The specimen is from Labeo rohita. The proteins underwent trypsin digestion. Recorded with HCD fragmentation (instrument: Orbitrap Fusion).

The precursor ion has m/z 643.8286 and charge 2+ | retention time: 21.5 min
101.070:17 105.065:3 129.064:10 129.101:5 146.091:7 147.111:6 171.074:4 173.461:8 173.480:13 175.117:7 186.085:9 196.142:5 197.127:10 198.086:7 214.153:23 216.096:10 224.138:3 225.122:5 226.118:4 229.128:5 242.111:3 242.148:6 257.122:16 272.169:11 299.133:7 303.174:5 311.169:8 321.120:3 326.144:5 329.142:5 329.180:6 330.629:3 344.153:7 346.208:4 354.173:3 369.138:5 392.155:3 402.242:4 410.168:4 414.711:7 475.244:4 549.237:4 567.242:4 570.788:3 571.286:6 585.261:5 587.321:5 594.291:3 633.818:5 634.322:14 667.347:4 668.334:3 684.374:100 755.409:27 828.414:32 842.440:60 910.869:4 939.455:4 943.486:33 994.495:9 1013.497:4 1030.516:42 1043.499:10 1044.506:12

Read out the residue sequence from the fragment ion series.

The precursor, m/z 643.8286 with charge state 2+, has neutral mass 1285.643 Da.

The y ladder begins at 19.018 (water plus a proton) and is read from the C-terminus:
y1 175.117: +156.099 = R
y2 303.174: +128.057 = Q
y3 402.242: +99.068 = V
y5 587.321: +185.079 = a gap (could be A + N, or G + Q, in either order)
y6 684.374: +97.053 = P
y7 755.409: +71.035 = A
y8 842.440: +87.031 = S
y9 943.486: +101.046 = T
y10 1030.516: +87.030 = S
MH+ exceeds the last y ion by 256.13, corresponding to a gap (could be K + Q, or Q + Q, in either order)

b ladder as read from the N-terminus, with a proton (1.007) as the base:
b? 129.064: +128.057 = a gap (could be Q, or A + G, in either order)
b? 257.122: +128.058 = Q
b? 344.153: +87.031 = S

These singly charged ions give only part of the sequence: [128.057]QSTSAP[185.079]VQR.

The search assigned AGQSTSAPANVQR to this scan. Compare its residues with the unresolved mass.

Gap 128.057 -> AG (128.059)
Gap 185.079 -> AN (185.080)
Peptide mass: 1285.637 Da (calculated).

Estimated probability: 99%
Fragment assignments:
- 101.070: a2
- 129.064: b2
- 175.117: y1
- 186.085: int. GQ
- 198.086: int. QS-H2O
- 216.096: int. QS
- 229.128: a3
- 257.122: b3
- 303.174: y2
- 326.144: b4-H2O
- 344.153: b4
- 354.173: int. APAN
- 402.242: y3
- 570.788: y11-H2O++
- 585.261: b7-H2O
- 587.321: y5
- 667.347: y6-NH3
- 684.374: y6
- 755.409: y7
- 842.440: y8
- 943.486: y9
- 1013.497: y10-NH3
- 1030.516: y10